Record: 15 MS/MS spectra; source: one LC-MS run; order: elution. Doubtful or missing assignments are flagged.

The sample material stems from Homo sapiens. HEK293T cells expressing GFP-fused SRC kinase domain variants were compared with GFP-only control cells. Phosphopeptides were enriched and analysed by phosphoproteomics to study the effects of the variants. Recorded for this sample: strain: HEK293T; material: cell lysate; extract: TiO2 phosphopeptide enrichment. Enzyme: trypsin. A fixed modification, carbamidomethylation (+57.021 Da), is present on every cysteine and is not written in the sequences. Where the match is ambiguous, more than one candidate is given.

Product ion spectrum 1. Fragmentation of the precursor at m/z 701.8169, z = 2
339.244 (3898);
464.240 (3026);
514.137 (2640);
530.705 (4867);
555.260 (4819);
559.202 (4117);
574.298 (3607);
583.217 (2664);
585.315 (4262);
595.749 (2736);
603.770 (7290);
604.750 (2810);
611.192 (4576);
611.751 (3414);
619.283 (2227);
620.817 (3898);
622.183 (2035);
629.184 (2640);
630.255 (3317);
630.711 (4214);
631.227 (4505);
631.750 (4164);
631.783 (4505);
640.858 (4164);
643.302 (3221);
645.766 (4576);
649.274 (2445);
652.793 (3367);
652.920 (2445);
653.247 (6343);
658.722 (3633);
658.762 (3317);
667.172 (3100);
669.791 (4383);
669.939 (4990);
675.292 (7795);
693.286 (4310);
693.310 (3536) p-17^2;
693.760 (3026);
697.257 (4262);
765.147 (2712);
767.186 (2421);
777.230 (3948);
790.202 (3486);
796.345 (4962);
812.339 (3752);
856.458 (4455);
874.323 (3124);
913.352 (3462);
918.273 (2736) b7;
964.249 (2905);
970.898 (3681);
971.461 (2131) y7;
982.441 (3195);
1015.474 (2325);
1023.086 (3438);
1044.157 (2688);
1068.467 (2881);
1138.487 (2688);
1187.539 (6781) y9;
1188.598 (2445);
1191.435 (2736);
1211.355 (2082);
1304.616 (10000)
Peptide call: SQESDY[Phospho]QPIKK 0.90
Calculated monoisotopic mass: 1401.6177 Da
From protein: Intraflagellar transport protein 74 homolog (IFT74, Q96LB3)
Residues: 567-577
Order taken from the database: S1-Q2, E3-S4, D5-Q7, P8-K11

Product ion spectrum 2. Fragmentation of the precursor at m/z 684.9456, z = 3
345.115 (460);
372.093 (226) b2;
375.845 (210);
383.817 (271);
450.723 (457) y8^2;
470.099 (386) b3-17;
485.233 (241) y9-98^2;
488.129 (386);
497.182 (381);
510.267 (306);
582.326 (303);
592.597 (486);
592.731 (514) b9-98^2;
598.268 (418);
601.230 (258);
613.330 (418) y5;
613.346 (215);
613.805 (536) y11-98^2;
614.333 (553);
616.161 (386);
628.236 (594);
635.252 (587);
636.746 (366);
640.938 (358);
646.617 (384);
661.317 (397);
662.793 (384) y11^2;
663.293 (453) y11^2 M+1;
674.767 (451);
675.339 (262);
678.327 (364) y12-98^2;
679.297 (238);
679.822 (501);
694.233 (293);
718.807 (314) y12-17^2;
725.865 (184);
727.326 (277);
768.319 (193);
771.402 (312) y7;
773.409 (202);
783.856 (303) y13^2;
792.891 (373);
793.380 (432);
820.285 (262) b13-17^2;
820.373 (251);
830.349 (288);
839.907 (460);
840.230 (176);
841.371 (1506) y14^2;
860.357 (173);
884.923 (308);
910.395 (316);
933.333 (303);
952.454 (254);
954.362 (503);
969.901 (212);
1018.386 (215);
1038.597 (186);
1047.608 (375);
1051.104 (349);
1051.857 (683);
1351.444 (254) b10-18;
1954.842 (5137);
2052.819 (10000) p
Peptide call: Y[Phospho]QDIEKES[Phospho]ESASELHK 0.99
Calculated monoisotopic mass: 2051.8126 Da
From protein: Chromodomain-helicase-DNA-binding protein 1-like (CHD1L, Q86WJ1)
Residues: 237-252
Order taken from the database: Y1-Q2, I4-E5, K6-S8, S10-A11, S12-K16

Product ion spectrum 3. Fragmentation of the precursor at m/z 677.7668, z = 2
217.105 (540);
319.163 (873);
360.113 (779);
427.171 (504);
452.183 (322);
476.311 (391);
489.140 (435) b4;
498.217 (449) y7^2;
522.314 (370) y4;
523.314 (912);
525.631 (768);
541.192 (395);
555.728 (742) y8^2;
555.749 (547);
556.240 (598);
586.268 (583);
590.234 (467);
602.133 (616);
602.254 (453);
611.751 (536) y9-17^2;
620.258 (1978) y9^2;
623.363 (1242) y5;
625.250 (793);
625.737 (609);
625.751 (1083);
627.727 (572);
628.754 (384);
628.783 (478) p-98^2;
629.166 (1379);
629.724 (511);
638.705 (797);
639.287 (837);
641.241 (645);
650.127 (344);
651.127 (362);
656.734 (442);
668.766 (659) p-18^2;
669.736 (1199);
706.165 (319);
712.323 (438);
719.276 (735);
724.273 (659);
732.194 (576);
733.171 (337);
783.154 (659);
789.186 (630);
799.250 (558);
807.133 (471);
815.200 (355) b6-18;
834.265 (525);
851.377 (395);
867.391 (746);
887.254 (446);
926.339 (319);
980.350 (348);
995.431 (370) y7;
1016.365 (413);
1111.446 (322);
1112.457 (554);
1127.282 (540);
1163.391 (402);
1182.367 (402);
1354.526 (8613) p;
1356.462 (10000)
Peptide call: DEDEY[Phospho]TPLHR 0.90
Calculated monoisotopic mass: 1353.5238 Da
From protein: Ankyrin repeat domain-containing protein 49 (ANKRD49, Q8WVL7)
Residues: 105-114
Order taken from the database: P7-R10

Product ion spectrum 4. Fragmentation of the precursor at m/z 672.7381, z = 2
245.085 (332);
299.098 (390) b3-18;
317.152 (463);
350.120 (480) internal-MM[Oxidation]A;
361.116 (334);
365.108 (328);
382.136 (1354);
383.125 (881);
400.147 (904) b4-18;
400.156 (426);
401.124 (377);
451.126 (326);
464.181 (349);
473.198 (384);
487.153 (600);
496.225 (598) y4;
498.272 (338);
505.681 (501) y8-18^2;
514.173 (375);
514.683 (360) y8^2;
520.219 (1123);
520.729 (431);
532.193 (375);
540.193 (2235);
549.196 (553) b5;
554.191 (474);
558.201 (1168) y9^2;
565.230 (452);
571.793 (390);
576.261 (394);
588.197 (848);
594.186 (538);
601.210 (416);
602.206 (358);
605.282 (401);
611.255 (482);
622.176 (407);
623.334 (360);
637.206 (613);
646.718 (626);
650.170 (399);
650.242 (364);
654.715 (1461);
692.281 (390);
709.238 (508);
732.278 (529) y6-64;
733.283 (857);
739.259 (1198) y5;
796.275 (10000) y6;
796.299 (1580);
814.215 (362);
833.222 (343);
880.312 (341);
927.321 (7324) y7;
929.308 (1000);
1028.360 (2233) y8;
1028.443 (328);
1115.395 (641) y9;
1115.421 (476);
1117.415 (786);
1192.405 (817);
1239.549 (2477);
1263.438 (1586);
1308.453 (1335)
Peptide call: DNSTMGY[Phospho]MM[Oxidation]AK 0.50; else DNSTMGY[Phospho]M[Oxidation]MAK 0.45
Localization is not certain.

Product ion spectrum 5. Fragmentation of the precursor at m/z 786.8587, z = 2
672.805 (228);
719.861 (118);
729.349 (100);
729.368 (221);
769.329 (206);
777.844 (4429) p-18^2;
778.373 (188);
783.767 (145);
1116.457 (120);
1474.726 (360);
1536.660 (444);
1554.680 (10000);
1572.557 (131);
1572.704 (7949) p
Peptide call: QT[Phospho]PSREYVDLER 0.20; else QTPSREY[Phospho]VDLER 0.20; else QTPS[Phospho]REYVDLER 0.15
Localization is not certain.

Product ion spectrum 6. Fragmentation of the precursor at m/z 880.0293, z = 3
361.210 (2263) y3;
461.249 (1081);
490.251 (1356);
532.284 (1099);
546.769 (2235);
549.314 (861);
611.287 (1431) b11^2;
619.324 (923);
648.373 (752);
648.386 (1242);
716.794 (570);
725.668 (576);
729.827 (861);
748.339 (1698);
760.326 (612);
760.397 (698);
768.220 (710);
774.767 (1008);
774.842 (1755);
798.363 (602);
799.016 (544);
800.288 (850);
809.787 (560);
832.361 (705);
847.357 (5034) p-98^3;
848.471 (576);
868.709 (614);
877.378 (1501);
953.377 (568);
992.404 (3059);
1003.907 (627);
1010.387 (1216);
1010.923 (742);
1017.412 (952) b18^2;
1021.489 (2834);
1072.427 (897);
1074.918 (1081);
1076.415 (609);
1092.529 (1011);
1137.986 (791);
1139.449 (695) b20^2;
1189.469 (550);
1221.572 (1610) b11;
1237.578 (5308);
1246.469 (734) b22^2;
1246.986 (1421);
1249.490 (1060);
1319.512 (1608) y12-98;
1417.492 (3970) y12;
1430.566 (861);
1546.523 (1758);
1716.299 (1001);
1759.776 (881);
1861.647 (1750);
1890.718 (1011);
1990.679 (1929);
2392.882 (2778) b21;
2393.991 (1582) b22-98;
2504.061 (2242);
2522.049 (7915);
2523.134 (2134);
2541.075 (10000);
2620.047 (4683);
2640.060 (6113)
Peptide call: HREREAANEAGDSS[Phospho]QDEAEDDVK 0.35; else HREREAANEAGDS[Phospho]SQDEAEDDVK 0.25
Localization is not certain.

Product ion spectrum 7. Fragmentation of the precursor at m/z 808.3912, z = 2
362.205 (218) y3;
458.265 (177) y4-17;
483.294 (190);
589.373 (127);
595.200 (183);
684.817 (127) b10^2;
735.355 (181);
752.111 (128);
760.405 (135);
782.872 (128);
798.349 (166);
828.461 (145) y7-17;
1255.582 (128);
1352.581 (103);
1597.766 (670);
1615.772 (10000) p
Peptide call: IREEY[Phospho]EQILNTK 0.60

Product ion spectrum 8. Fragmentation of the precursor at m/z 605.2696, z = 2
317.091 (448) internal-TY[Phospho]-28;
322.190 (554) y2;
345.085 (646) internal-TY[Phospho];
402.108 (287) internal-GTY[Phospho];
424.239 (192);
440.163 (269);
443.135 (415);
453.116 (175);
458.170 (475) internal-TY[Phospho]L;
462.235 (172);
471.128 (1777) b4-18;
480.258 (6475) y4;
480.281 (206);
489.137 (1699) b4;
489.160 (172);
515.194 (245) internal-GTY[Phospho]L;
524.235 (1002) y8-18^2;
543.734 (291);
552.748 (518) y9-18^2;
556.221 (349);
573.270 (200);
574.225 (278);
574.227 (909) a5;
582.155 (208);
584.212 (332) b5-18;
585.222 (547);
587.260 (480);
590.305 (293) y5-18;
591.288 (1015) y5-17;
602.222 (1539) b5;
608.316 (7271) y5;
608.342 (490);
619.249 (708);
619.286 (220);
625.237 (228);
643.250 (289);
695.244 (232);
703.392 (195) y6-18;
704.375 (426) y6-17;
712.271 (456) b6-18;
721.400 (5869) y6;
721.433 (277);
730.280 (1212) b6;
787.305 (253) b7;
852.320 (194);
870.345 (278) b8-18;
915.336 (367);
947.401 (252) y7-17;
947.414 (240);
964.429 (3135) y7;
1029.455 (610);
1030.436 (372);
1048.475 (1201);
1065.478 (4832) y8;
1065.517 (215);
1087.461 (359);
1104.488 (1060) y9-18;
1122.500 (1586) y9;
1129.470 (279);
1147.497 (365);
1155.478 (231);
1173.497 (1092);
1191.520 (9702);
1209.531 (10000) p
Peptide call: SGTY[Phospho]LQGTFR 0.99
Calculated monoisotopic mass: 1208.5227 Da
From protein: Exosome complex exonuclease RRP44 (DIS3, Q9Y2L1)
Residues: 243-252
Order taken from the database: F9-R10

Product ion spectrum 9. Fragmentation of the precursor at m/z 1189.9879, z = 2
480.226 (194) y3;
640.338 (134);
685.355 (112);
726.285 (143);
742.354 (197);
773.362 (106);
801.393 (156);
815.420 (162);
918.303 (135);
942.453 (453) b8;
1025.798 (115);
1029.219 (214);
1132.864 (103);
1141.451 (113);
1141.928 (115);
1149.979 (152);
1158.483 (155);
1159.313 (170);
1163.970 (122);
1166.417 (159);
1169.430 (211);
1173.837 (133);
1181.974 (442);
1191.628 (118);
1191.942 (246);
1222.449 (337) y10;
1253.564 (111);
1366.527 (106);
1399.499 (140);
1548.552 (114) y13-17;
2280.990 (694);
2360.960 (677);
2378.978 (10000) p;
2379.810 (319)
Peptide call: IAELEEEQSQGSTTNS[Phospho]DWM[Oxidation]K 0.20; else IAELEEEQSQGS[Phospho]TTNSDWM[Oxidation]K 0.20; else IAELEEEQSQGSTT[Phospho]NSDWM[Oxidation]K 0.10; else IAELEEEQSQGST[Phospho]TNSDWM[Oxidation]K 0.10
Localization is not certain.

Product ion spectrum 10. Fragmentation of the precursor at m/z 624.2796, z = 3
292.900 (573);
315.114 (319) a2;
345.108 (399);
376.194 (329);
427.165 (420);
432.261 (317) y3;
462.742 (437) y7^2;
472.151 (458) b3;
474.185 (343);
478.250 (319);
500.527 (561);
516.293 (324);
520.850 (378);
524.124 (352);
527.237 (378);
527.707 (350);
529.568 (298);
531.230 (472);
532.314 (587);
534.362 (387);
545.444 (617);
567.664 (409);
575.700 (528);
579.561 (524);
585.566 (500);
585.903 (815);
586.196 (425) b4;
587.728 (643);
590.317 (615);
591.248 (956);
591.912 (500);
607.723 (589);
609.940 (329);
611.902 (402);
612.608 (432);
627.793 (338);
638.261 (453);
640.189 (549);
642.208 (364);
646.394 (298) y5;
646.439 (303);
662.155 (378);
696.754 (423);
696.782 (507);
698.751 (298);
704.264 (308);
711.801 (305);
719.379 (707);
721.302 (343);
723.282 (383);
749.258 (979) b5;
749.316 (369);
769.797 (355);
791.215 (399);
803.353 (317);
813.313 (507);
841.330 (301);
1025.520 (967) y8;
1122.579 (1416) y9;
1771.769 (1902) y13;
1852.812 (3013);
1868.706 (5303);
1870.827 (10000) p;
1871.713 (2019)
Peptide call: VY[Phospho]ENYPTYDLTERK 0.99
Calculated monoisotopic mass: 1869.8186 Da
From protein: Protein DEK (DEK, P35659)
Residues: 350-363
Order taken from the database: Y2-E3, Y8-D9, L10-T11, E12-K14

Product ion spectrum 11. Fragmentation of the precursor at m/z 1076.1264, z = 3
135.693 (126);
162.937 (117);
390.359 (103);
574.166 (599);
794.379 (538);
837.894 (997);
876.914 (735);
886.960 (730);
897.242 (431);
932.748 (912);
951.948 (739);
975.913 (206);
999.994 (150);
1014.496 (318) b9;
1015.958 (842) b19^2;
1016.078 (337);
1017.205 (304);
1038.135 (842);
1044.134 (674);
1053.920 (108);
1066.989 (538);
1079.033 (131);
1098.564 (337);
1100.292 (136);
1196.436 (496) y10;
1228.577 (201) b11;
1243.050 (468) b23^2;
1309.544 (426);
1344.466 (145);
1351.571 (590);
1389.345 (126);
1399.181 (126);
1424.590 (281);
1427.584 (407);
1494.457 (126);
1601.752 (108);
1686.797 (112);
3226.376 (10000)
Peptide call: ERTDVIQGDDVADATSEVEVSS[Phospho]TSETT[Phospho]PK 0.10; else ERTDVIQGDDVADATSEVEVSSTS[Phospho]ETT[Phospho]PK 0.10; else ERTDVIQGDDVADATSEVEVS[Phospho]STSETT[Phospho]PK 0.05; else ERTDVIQGDDVADATSEVEVSSTSET[Phospho]T[Phospho]PK 0.05
Localization is not certain.

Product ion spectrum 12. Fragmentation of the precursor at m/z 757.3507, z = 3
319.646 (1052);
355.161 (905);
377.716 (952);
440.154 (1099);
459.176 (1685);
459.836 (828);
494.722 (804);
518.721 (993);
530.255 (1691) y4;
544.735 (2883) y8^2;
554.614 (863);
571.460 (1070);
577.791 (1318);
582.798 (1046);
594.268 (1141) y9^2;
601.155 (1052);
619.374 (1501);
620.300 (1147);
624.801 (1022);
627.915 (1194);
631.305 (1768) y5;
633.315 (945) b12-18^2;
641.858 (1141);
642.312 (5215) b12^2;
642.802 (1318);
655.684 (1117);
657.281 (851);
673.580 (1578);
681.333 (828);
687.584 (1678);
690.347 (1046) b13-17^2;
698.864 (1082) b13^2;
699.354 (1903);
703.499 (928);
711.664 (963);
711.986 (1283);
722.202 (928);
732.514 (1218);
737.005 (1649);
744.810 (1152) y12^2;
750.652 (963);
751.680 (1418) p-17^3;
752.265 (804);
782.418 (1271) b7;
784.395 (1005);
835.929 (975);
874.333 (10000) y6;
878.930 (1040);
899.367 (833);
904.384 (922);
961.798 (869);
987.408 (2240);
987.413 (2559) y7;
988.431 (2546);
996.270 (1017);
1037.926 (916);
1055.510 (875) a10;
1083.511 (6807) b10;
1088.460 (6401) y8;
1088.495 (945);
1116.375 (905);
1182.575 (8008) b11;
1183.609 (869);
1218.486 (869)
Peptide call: RPDVSVQGDEVTLY[Phospho]TPEER 0.90
Calculated monoisotopic mass: 2269.0264 Da
From protein: Exosome complex component RRP45 (EXOSC9, Q06265)
Residues: 162-180
Order taken from the database: R1-Q7, G8-E10, P16-R19

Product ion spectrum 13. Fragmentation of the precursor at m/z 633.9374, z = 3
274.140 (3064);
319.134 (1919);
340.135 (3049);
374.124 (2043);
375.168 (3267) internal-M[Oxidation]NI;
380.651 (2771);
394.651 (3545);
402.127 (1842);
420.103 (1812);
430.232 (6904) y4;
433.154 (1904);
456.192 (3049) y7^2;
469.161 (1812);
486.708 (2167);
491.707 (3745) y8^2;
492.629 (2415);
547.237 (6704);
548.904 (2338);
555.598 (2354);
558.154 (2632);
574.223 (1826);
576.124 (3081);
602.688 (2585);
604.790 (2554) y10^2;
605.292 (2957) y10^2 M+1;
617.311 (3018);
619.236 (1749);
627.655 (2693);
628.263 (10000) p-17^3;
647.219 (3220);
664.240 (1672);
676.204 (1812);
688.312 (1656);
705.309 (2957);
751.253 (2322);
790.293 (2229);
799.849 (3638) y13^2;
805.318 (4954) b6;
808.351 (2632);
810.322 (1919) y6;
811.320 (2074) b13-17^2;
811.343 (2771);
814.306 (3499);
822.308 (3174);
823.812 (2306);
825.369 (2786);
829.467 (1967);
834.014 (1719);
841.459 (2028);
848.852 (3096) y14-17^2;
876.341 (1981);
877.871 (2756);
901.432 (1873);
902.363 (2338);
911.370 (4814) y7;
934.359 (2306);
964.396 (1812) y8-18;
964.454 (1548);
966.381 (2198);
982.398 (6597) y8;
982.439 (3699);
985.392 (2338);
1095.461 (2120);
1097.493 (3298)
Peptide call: WDEM[Oxidation]NILATY[Phospho]HPADK 0.99
Calculated monoisotopic mass: 1898.7910 Da
From protein: Protein phosphatase inhibitor 2 (PPP1R2, P41236)
Residues: 47-61
Order taken from the database: W1-D2, E3-N5, Y10-H11, P12-K15

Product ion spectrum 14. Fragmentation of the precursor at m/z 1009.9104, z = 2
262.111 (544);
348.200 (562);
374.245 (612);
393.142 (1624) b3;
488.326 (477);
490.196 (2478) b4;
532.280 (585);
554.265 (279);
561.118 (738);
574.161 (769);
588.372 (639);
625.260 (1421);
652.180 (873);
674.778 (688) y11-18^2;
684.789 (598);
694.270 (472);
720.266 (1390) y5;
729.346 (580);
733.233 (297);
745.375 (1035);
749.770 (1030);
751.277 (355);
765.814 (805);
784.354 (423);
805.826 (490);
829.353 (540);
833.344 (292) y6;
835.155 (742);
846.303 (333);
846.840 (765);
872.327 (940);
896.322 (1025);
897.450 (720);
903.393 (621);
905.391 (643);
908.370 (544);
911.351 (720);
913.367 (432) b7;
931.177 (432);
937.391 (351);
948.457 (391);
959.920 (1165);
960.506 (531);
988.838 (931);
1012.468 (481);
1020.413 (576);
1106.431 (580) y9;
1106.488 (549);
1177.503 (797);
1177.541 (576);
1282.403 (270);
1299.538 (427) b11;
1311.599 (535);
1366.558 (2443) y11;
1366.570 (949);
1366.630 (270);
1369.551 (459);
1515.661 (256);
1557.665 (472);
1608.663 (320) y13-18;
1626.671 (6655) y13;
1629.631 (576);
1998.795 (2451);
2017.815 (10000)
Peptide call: DYNPYPYSDAINTY[Phospho]DK 0.90
Calculated monoisotopic mass: 2017.7983 Da
From protein: CLIP-associating protein 1 (CLASP1, Q7Z460)
Residues: 1263-1278
Order taken from the database: D1-N3, P6-Y7, S8-A10, N12-K16

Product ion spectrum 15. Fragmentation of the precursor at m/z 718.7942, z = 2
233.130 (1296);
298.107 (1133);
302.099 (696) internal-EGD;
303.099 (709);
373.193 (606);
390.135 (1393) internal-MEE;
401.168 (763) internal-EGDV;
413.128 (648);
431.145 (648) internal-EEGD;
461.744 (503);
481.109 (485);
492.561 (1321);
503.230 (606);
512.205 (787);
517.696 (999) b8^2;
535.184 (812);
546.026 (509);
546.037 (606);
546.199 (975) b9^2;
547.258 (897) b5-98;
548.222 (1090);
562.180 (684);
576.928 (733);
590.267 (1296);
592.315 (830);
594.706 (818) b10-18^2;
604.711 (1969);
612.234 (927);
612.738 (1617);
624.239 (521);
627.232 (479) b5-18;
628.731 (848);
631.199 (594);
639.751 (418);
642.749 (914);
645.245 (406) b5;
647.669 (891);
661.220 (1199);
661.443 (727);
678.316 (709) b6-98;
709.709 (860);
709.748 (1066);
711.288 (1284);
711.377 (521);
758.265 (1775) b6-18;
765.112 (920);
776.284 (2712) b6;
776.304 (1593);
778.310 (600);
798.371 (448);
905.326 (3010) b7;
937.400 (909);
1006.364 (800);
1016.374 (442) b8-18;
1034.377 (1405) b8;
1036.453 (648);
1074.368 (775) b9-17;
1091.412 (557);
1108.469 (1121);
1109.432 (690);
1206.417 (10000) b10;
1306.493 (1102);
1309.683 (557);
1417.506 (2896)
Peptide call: RSS[Phospho]FSMEEGDVL 0.50; else RS[Phospho]SFSMEEGDVL 0.40; else RSSFS[Phospho]MEEGDVL 0.05
Localization is not certain.
From protein: Transcription factor EB (TFEB, P19484)
Residues: 465-476